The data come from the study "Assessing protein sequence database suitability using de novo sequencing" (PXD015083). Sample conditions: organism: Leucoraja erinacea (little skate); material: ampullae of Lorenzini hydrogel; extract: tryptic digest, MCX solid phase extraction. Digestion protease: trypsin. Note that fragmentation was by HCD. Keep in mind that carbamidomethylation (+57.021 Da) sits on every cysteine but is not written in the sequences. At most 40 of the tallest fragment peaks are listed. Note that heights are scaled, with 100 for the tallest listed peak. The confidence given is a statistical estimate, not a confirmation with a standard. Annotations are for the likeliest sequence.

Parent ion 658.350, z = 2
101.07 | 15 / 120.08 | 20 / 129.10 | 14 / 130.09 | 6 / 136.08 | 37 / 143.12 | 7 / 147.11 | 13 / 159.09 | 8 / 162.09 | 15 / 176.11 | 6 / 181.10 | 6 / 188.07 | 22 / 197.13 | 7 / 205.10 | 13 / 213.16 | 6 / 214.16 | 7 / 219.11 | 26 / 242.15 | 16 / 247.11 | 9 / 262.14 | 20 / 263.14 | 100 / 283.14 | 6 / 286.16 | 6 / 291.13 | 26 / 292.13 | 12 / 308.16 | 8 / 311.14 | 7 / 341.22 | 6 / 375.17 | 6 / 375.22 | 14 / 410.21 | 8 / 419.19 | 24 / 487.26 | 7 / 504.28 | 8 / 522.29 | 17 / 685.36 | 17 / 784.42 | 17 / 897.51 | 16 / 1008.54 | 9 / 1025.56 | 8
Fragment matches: imm. Q 101.07, imm. F 120.08, y1-H2O+ 129.10, y1-NH3+ 130.09, imm. Y 136.08, y1+ 147.11, int(LV) 213.16, int(QL-CO) 214.16, int(QL) 242.15, y2+ 262.14, a2+ 263.14, int(YF-CO) 283.14, b2+ 291.13, int(YQ) 292.13, int(YF) 311.14, int(QLV) 341.22, y3+ 375.22, int(VYF) 410.21, b3+ 419.19, y4-H2O+ 504.28, y4+ 522.29, y5+ 685.36, y6+ 784.42, y7+ 897.51, y8-NH3+ 1008.54, y8+ 1025.56
Matches:
- (+26)-TYQLVYFLDK [0.80]
- another sequence or form [0.20]